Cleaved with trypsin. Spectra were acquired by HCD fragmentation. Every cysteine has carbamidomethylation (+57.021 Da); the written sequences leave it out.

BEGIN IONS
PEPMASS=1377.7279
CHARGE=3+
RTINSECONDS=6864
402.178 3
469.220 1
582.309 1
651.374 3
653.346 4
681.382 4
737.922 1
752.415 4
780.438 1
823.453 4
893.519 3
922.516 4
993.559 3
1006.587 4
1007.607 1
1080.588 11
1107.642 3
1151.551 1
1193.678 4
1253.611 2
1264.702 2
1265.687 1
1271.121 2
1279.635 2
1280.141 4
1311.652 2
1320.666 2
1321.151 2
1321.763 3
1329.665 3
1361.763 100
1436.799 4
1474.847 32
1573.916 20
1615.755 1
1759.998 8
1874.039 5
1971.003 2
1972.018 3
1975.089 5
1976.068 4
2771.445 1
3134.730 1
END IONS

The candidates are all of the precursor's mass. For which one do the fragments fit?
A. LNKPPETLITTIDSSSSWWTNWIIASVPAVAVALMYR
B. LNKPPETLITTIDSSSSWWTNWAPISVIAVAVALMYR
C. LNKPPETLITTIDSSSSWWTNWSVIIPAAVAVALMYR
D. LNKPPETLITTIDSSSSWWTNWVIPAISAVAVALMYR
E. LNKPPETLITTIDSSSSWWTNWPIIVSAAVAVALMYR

LNKPPETLITTIDSSSSWWTNWVIPAISAVAVALMYR, candidate D. Compare the matched b and y ions: 19 for A, 19 for B, 19 for C, 26 for D and 19 for E.

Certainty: confident
Labelled peaks: y13+ = 1361.763 | y14+ = 1474.847 | y15+ = 1573.916 | y10+ = 1080.588 | y16+ = 1759.998 | y18+ = 1975.089 | y17+ = 1874.039 | b9+ = 1006.587 | y6+ = 752.415 | b22++ isotope = 1280.141 | y13++ = 681.382 | b13+ = 1436.799 | y5+ = 653.346 | y11+ = 1193.678 | y7+ = 823.453 | y8+ = 922.516 | b8+ = 893.519 | int(WTN) = 402.178 | b18+ isotope = 1972.018 | int(PPETLI) = 651.374 | b12+ = 1321.763 | b10+ = 1107.642 | y9+ = 993.559 | b22++ = 1279.635 | b23-NH3++ = 1320.666 | y12+ = 1264.702 | b18+ = 1971.003 | b22-NH3++ = 1271.121 | y14++ = 737.922 | b7+ = 780.438 | y3+ = 469.220 | y4+ = 582.309